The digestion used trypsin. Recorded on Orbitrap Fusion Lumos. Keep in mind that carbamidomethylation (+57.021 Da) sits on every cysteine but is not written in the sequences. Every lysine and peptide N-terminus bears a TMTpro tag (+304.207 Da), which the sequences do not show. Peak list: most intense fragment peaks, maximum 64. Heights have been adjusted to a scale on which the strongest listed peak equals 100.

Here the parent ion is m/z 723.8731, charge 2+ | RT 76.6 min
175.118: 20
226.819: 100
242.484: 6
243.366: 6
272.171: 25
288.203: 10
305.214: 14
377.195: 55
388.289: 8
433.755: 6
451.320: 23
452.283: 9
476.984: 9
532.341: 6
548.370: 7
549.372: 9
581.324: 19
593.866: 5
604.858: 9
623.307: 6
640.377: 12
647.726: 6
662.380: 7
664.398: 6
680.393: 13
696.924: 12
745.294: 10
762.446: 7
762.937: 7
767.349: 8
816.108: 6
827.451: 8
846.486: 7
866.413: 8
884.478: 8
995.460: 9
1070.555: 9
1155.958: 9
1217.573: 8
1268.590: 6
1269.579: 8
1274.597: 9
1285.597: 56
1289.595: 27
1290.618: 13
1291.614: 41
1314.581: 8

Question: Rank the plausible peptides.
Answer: FQ[+0.9840]VFGADAMR, 0.99

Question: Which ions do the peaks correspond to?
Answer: 175.12 is y1 +R | 377.20 is y3 +AM | 767.35 is y7 | 866.41 is y8 +V | 995.46 is y9 +Q[+0.9840] | 452.28 is b1 +F | 581.32 is b2 +Q[+0.9840] | 680.39 is b3 +V | 827.45 is b4 +F | 884.48 is b5 +G | 1070.56 is b7 +AD | 662.38 is b3-H2O | 305.21 is cleaved tag

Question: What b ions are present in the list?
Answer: b1, b2, b3, b4, b5 and b7.

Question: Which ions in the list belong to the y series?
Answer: y1, y3, y7, y8 and y9.

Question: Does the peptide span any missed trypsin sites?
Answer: The peptide contains none.